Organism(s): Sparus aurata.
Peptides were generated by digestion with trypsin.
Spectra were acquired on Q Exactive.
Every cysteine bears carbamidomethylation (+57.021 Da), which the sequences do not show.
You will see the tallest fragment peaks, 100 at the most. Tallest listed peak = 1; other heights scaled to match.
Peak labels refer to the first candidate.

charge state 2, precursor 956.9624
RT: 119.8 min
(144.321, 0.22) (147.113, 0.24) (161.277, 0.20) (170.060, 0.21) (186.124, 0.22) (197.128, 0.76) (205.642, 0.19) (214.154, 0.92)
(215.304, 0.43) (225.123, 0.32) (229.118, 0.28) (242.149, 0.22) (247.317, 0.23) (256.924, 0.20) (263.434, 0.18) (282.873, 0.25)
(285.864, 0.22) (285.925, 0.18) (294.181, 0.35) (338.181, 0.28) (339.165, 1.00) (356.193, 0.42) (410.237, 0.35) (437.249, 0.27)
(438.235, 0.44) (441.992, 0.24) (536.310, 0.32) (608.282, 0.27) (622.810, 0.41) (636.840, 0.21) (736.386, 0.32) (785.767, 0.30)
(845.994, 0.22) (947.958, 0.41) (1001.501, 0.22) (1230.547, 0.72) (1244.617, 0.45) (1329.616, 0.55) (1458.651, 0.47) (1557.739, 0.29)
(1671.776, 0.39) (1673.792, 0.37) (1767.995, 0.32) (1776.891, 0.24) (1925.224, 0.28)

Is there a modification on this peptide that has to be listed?
No reportable modification.

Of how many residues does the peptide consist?
16 residues long.

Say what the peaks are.
147.113: y1 +K, 294.181: y2 +F, 536.310: y4 +EI, 736.386: y6 +AE, 1230.547: y10, 1329.616: y11 +V, 1458.651: y12 +E, 1557.739: y13 +V, 1671.776: y14 +N, 242.149: b2 +QI, 356.193: b3 +N, 225.123: b2-NH3, 338.181: b3-H2O, 339.165: b3-NH3, 437.249: b4-H2O, 438.235: b4-NH3, 214.154: a2, 947.958: p-H2O++, 229.118: int VE

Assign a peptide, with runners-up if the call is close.
QINVEVDDTYAEEIFK [0.99]

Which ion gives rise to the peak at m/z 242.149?
Peak m/z 242.149 -> b2: the first 2 residues (QI), charge 1+.